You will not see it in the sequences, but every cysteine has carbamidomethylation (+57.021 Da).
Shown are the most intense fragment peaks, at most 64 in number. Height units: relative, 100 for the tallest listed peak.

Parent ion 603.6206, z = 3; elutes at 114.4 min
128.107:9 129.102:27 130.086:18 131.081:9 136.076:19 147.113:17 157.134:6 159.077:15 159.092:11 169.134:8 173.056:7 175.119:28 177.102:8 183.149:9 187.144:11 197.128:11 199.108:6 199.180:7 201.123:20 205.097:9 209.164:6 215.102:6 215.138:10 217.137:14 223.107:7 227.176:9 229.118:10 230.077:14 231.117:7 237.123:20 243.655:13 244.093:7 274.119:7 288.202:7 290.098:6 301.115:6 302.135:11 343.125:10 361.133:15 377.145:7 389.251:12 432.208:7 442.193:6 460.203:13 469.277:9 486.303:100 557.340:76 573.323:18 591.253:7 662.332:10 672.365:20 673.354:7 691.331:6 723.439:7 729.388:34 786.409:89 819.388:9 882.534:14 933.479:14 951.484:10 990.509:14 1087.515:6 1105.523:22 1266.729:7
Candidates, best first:
#1 ASSDVMLN(+0.98)GFGGDAPTLR	98%
Modified residues: deamidation on N8
Elemental formula: C76H121N21O28S
Calculated mass: 1807.8411 Da
Explained intensity: 70%
Bonds covered: 14 of 17
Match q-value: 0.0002
Protein match: Ankyrin-2 (Ank2, Q8C8R3)
Position in protein: 1209-1226
Taxon: Mus musculus
Observed mass: 1807.840 Da
Order not fixed by the main ion series: A1-S2, S3-D4, M6-L7
Fragment annotation:
a2	131.081
b2	159.077
int. N(+0.98)G	173.056
y1	175.119
int. GF-CO	177.102
int. TL-CO	187.144
int. TL-H2O	197.128
int. PT	199.108
int. LN(+0.98)-CO	201.123
int. GF	205.097
int. DV	215.102
int. TL	215.138
int. LN(+0.98)	229.118
int. GGD	230.077
int. VM	231.117
y4++	243.655
int. GDA	244.093
y2	288.202
int. SSD	290.098
int. GGDA	301.115
int. SDV	302.135
b4-H2O	343.125
b4	361.133
int. N(+0.98)GFG	377.145
y3	389.251
a5	432.208
b5-H2O	442.193
b5	460.203
y4-NH3	469.277
y4	486.303
y5	557.340
y6	672.365
y7	729.388
y8	786.409
y9	933.479
y10	990.509
y11-H2O	1087.515
y11	1105.523

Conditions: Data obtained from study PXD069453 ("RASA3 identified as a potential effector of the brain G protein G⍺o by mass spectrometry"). The specimen is from Mus musculus. The sample: material: whole brain lysate immunoprecipitate; treatment: anti-Gαo IP, GTPγS; dose: 100 µM nucleotide; extract: gel plug in-gel tryptic digest. The enzyme used for digestion was trypsin. Run on Q Exactive Plus.